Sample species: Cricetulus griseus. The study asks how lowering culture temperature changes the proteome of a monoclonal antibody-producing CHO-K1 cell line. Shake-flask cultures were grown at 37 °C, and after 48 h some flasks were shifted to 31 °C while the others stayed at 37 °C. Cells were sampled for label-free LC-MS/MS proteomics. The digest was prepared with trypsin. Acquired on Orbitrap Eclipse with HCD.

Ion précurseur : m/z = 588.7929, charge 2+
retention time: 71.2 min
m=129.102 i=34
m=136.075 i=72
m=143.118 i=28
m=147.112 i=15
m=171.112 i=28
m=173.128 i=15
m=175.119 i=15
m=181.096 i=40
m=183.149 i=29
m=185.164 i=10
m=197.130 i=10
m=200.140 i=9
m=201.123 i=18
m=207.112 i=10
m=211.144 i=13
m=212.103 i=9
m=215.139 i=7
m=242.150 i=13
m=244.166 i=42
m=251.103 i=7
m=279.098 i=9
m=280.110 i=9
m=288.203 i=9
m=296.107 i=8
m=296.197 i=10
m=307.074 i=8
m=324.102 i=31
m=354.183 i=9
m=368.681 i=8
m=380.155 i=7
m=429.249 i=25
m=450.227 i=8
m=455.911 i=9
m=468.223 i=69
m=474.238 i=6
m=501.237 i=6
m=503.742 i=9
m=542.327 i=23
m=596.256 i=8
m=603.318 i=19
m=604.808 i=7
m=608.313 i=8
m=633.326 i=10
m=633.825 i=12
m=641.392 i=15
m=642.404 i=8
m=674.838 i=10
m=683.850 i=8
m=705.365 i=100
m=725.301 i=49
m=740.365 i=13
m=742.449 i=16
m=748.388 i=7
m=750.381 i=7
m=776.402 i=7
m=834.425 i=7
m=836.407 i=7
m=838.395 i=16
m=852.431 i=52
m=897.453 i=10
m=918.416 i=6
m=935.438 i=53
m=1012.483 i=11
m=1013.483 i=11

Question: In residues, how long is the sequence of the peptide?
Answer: Number of residues: 10.

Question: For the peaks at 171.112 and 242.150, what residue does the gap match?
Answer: The spacing of 71.038 matches alanine (A), whose residue mass is 71.037.

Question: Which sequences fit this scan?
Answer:
1. GLAPIEC(cam)FNR: 99%

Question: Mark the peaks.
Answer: 468.223 (y7^2); 935.438 (y7); 725.301 (y5); 143.118 (a2); 171.112 (b2); 175.119 (y1); 242.150 (b3); 503.742 (y8^2); 596.256 (y4); 918.416 (y7-NH3)